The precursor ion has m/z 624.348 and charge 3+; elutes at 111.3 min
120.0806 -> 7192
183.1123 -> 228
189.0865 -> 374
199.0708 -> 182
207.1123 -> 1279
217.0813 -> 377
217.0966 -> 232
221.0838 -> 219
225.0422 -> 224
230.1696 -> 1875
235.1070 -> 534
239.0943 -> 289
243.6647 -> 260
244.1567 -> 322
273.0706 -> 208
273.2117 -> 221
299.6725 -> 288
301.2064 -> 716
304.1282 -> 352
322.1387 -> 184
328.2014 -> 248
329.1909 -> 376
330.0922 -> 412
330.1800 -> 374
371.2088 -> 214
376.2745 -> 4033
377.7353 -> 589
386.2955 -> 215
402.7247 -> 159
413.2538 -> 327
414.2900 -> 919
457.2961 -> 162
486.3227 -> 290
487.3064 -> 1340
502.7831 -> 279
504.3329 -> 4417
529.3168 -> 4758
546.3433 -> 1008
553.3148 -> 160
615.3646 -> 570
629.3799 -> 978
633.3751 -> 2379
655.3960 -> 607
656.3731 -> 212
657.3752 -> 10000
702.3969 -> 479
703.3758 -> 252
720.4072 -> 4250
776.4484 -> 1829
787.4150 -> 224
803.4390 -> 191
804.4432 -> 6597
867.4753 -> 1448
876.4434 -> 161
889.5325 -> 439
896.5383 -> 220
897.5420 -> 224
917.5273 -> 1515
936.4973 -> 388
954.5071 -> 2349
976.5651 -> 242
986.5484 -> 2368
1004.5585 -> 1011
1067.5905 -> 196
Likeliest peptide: (tmt)-ALDQFLSFSEQK(tmt)
Confidence in the match: very strong
Elemental formula: C80[13C]8H137N17[15N]2O25 | Calculated monoisotopic mass: 1870.0242 Da | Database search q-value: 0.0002 | Stretches of unproven order: none
Annotation:
y1 +K(tmt)	376.27
y2 +Q	504.33
y3 +E	633.38
y4 +S	720.41
y5 +F	867.48
y6 +S	954.51
y7 +L	1067.59
b1 +(tmt)-A	301.21
b2 +L	414.29
b3 +D	529.32
b4 +Q	657.38
b5 +F	804.44
b6 +L	917.53
b7 +S	1004.56
y2-H2O	486.32
y2-NH3	487.31
y2-NH3++	244.16
y3-H2O	615.36
y4-H2O	702.40
y4-NH3	703.38
y6-H2O	936.50
b5-NH3	787.42
b7-H2O	986.55
a1	273.21
a2	386.30
a4	629.38
a5	776.45
a6	889.53
a7	976.57
internal-SE-CO	189.09
internal-SE-H2O	199.07
internal-SF-CO	207.11
internal-SE	217.08
internal-SF-H2O	217.10
internal-SF	235.11
internal-SFS-H2O	304.13
internal-SFS	322.14
imm. F	120.08
whole tag	230.17

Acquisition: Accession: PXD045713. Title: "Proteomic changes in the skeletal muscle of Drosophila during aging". The sample was prepared from Drosophila melanogaster. The proteins were cleaved with trypsin. Instrument = Orbitrap Fusion; fragmentation = HCD.